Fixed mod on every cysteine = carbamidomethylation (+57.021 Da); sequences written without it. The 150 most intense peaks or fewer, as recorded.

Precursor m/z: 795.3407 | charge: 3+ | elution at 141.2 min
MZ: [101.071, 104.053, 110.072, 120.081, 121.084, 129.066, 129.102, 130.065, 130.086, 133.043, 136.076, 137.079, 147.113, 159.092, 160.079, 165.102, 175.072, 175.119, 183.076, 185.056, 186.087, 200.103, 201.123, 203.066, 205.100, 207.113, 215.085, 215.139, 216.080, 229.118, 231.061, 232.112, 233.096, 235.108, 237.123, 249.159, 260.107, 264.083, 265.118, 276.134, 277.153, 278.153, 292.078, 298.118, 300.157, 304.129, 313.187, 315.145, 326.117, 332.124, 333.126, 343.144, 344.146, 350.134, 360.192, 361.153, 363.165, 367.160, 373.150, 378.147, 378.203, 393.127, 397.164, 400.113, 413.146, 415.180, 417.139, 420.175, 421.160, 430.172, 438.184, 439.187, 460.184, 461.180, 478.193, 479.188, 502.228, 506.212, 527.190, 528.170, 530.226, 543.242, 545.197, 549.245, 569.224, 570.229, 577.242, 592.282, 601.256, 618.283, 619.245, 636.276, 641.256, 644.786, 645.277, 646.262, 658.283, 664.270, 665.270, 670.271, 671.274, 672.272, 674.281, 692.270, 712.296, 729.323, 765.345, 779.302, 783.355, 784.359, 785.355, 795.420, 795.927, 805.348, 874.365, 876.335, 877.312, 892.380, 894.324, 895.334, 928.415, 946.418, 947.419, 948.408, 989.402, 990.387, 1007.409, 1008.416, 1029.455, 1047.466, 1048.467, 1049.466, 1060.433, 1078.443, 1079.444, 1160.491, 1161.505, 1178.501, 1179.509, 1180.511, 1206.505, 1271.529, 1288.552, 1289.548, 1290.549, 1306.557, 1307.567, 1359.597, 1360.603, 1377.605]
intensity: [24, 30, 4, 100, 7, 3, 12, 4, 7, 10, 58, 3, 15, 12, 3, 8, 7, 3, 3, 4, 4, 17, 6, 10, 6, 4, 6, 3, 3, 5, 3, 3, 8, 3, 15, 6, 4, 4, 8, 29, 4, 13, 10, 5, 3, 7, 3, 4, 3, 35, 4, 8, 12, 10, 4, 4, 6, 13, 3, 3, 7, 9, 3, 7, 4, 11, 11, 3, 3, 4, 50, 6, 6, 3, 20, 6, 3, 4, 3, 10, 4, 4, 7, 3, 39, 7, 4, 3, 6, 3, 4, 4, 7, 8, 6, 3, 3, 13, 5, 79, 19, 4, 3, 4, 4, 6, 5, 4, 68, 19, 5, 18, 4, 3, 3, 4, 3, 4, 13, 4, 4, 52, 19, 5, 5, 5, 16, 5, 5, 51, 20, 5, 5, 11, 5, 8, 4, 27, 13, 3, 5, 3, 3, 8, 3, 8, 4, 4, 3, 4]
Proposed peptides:
#1 DSFQWDDLAQMTYLTMCMK | very high
Monoisotopic mass: 2382.9993 Da
Error: +0.4 ppm
Explained intensity: 86%
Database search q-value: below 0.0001
Source protein: Cytochrome P450 4B1 (Cyp4b1, Q64462)
Organism: Mus musculus
Precursor neutral mass: 2383.000 Da
Stretches of unproven order: D1-S2
Fragment annotation:
| m/z | ion |
|---|---|
| 101.071 | imm(Q) |
| 104.053 | imm(M) |
| 120.081 | imm(F) |
| 121.084 | imm(F) isotope |
| 129.102 | y1-H2O |
| 130.086 | y1-NH3 |
| 133.043 | imm(C(cam)) |
| 136.076 | imm(Y) |
| 137.079 | imm(Y) isotope |
| 147.113 | y1 |
| 159.092 | imm(W) |
| 175.072 | a2 |
| 185.056 | b2-H2O |
| 200.103 | internal AQ |
| 201.123 | internal DL-CO |
| 203.066 | b2 |
| 205.100 | internal MT-CO |
| 207.113 | internal SF-CO |
| 215.085 | internal MT-H2O |
| 215.139 | internal LT |
| 229.118 | internal DL |
| 231.061 | internal DD |
| 232.112 | internal QM-CO |
| 233.096 | internal MT |
| 235.108 | internal SF |
| 237.123 | internal TY-CO |
| 249.159 | internal YL-CO |
| 260.107 | internal QM |
| 264.083 | internal MC-CO |
| 265.118 | internal TY |
| 276.134 | internal FQ |
| 277.153 | internal YL |
| 278.153 | y2 |
| 292.078 | internal MC |
| 300.157 | internal DLA |
| 313.187 | internal LAQ |
| 315.145 | internal QW |
| 332.124 | b3-H2O |
| 333.126 | b3-H2O isotope |
| 343.144 | internal QMT-H2O |
| 344.146 | internal DDL |
| 350.134 | b3 |
| 360.192 | internal TYL-H2O |
| 361.153 | internal QMT |
| 363.165 | internal SFQ |
| 378.203 | internal TYL |
| 393.127 | internal TMC |
| 415.180 | internal DDLA |
| 417.139 | internal WDD |
| 420.175 | y3-H2O |
| 421.160 | y3-NH3 |
| 430.172 | internal QWD |
| 438.184 | y3 |
| 439.187 | y3 isotope |
| 460.184 | b4-H2O |
| 478.193 | b4 |
| 506.212 | internal LTMC |
| 530.226 | internal WDDL |
| 545.197 | internal QWDD |
| 549.245 | internal SFQW |
| 569.224 | y4 |
| 570.229 | y4 isotope |
| 577.242 | internal FQWD |
| 636.276 | a5 |
| 644.786 | y10-H2O 2+ |
| 645.277 | y10-NH3 2+ |
| 646.262 | b5-H2O |
| 664.270 | b5 |
| 665.270 | b5 isotope |
| 670.271 | y5 |
| 671.274 | y5 isotope |
| 672.272 | y5 2nd isotope |
| 765.345 | y6-H2O |
| 779.302 | b6 |
| 783.355 | y6 |
| 784.359 | y6 isotope |
| 894.324 | b7 |
| 895.334 | b7 isotope |
| 928.415 | y7-H2O |
| 946.418 | y7 |
| 947.419 | y7 isotope |
| 989.402 | b8-H2O |
| 990.387 | b8-NH3 |
| 1007.409 | b8 |
| 1008.416 | b8 isotope |
| 1029.455 | y8-H2O |
| 1047.466 | y8 |
| 1048.467 | y8 isotope |
| 1049.466 | y8 2nd isotope |
| 1060.433 | b9-H2O |
| 1078.443 | b9 |
| 1079.444 | b9 isotope |
| 1160.491 | y9-H2O |
| 1178.501 | y9 |
| 1179.509 | y9 isotope |
| 1180.511 | y9 2nd isotope |
| 1206.505 | b10 |
| 1288.552 | y10-H2O |
| 1289.548 | y10-NH3 |
| 1290.549 | y10-NH3 isotope |
| 1306.557 | y10 |
| 1307.567 | y10 isotope |
| 1359.597 | y11-H2O |
| 1360.603 | y11-H2O isotope |
| 1377.605 | y11 |

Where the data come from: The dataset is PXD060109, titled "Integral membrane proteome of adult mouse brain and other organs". The biological source of the sample is Mus musculus. Sample details: genotype: wild type; material: kidney; extract: integral membrane fraction (carbonate-extracted); time: adult. Digestion: trypsin.